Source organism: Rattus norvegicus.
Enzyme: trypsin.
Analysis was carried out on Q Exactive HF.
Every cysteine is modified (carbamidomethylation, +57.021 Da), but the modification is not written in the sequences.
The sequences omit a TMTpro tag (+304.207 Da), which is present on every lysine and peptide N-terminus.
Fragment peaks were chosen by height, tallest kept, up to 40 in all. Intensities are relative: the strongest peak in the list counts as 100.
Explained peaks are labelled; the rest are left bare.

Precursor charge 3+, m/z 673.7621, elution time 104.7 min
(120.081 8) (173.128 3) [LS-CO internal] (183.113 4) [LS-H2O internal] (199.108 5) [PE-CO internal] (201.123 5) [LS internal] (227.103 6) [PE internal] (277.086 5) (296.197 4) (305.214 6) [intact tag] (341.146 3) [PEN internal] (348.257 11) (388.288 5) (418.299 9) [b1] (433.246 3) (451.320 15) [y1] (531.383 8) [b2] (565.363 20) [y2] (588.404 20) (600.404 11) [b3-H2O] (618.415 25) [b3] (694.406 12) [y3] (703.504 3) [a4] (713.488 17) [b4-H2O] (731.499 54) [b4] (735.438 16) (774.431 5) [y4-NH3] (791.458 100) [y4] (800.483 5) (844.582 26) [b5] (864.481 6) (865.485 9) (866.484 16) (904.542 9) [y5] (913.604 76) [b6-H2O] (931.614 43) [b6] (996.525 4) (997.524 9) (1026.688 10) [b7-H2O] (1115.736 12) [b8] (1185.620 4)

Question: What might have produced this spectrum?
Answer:
* LLSLISIALPENK (high)